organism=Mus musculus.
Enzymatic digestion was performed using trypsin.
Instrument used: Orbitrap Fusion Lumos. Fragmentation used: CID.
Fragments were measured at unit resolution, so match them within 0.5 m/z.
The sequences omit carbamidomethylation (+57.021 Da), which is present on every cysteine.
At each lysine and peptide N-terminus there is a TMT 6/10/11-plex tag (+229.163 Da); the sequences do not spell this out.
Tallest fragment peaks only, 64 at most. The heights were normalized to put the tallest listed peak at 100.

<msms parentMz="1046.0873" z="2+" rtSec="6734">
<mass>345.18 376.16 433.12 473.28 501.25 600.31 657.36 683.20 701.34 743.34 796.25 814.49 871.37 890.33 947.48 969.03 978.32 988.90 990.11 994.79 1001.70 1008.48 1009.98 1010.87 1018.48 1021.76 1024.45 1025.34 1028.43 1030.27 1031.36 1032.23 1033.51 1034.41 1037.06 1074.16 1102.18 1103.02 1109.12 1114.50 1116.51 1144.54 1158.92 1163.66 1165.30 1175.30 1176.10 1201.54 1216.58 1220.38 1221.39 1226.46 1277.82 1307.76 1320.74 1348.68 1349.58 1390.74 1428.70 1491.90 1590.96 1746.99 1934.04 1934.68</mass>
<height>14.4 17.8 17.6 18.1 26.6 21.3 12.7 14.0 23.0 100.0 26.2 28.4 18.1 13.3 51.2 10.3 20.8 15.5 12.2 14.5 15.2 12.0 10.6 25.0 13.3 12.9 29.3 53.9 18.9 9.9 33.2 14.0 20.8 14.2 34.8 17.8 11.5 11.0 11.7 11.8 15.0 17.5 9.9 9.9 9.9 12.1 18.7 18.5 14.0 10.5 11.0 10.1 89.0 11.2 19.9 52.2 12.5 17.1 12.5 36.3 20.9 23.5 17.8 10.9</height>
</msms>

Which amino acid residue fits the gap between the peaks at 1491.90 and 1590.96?
Measured gap 99.06 versus residue mass 99.07: a match to valine (V).

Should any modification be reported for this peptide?
No, there is none to report.

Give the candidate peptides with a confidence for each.
DGVVTIGCIGFPNVGK
Confidence: almost certain

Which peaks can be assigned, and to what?
743.34	y5+
1277.82	y10+
1348.68	b11+
947.48	y7+
1491.90	y12+
1037.06	precursor-H2O++
1031.36	b8+
814.49	b6+
501.25	b3+
796.25	y13++ or b6-H2O+
1746.99	y15+
701.34	b5+
600.31	b4+
1590.96	y13+
1201.54	b10+
473.28	a3+
871.37	b7+
376.16	y1+
433.12	y2+
1144.54	b9+
1390.74	y11+
345.18	b1+
683.20	b5-H2O+
1032.23	b8+ isotope
890.33	y6+
1349.58	b11+ isotope

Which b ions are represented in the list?
b1, b3, b4, b5, b6, b7, b8, b9, b10 and b11.